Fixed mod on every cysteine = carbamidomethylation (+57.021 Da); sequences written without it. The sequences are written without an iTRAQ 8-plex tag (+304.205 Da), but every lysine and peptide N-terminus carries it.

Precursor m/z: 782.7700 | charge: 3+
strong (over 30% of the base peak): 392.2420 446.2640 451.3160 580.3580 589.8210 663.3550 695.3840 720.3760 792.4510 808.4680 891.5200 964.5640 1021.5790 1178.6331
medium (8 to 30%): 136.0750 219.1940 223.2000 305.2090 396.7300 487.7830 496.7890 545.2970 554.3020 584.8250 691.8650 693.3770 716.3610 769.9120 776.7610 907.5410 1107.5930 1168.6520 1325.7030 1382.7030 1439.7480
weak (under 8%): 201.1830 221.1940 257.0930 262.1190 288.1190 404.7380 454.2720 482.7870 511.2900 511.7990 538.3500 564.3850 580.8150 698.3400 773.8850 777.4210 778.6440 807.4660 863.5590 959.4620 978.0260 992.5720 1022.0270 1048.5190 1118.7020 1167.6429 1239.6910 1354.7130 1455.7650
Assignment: SPGFVVTN[Deamidated]AFGGVLDEK
Reliability: high
Mods: deamidation on N8
Elemental formula: C93[13C]14H168N24[15N]2O32
Theoretical neutral mass: 2345.2728 Da
Bonds covered: 14 of 16
From protein: NAD(P)-binding domain-containing protein (PHATRDRAFT_10747, B7FUD8)
Species: Phaeodactylum tricornutum
Peaks accounted for: 262.1190 -> int(FGG), 288.1190 -> int(TN[Deamidated]A), 305.2090 -> cleaved tag, 392.2420 -> b1, 404.7380 -> y4^2, 451.3160 -> y1, 454.2720 -> y5^2, 482.7870 -> y6^2, 511.2900 -> y7^2, 580.3580 -> y2, 584.8250 -> y8^2, 693.3770 -> b4, 695.3840 -> y3, 776.7610 -> prec-H2O^3, 792.4510 -> b5, 808.4680 -> y4, 891.5200 -> b6, 907.5410 -> y5, 964.5640 -> y6, 978.0260 -> y16^2, 992.5720 -> b7, 1021.5790 -> y7, 1107.5930 -> b8, 1168.6520 -> y8, 1178.6331 -> b9, 1239.6910 -> y9, 1325.7030 -> b10, 1354.7130 -> y10, 1382.7030 -> b11, 1439.7480 -> b12, 1455.7650 -> y11

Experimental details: The sample comes from Phaeodactylum tricornutum. Sample conditions: material: cells. For digestion, trypsin was used. Instrument of acquisition: LTQ Orbitrap Velos.